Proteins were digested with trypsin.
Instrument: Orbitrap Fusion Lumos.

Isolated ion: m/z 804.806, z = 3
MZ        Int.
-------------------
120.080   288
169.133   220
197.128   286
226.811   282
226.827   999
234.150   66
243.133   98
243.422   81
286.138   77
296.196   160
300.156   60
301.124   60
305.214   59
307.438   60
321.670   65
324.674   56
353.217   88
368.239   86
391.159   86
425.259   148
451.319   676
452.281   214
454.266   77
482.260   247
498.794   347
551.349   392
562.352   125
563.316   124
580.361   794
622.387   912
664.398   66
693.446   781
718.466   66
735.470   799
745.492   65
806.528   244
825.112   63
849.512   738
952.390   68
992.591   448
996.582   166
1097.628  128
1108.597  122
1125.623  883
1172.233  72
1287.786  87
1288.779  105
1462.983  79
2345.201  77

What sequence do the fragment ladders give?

Precursor m/z 804.806, charge 3+, neutral mass 2411.396 Da.

y ions, from the C-terminus, starting at water plus a proton (19.018):
y1 451.319: +432.301 = K(+304.21)
y2 580.361: +129.042 = E
y3 693.446: +113.085 = L/I
y4 806.528: +113.082 = L/I
y ion 992.591: +186.063 = possibly W, or A + D, or E + G
y ion 1287.786: +295.195 = unidentified residues
Spacing between the final y ion and MH+: 1124.62 = unidentified residues

b series, reading in from the N-terminus, initial value a proton (1.007):
b1 452.281: +451.274 = F with the terminal +304.21
b2 551.349: +99.068 = V
b3 622.387: +71.038 = A
b4 735.470: +113.083 = L/I
b5 849.512: +114.042 = N
b6 996.582: +147.070 = F
b7 1125.623: +129.041 = E

What the steps support is [+304.2071]-FVALNFE[295.195 Da][186.063 Da]LLEK[+304.2071]; they leave the rest open. L = Leu or Ile.

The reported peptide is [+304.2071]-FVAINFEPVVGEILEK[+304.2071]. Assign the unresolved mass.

- PVV: calculated 295.190, observed 295.195
- GE: calculated 186.064, observed 186.063
Total: 2411.396 Da calculated, 2411.396 Da from the precursor.

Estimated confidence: very strong, 99%
Fragment matches: 622.387 -> b(3), 1125.623 -> b(7), 735.470 -> b(4), 580.361 -> y(2), 693.446 -> y(3), 849.512 -> b(5), 451.319 -> y(1), 992.591 -> y(6), 551.349 -> b(2), 120.080 -> immonium F, 197.128 -> internal PV, 482.260 -> internal PVVGE, 806.528 -> y(4), 169.133 -> internal PV-28, 452.281 -> b(1), 996.582 -> b(6), 296.196 -> internal PVV, 1097.628 -> a(7), 562.352 -> y(2)-18, 1108.597 -> b(7)-17, 1288.779 -> y(9) M+1, 243.133 -> internal EI, 353.217 -> internal PVVG, 1287.786 -> y(9), 391.159 -> internal NFE, 286.138 -> internal VGE, 300.156 -> internal GEI, 305.214 -> tag ion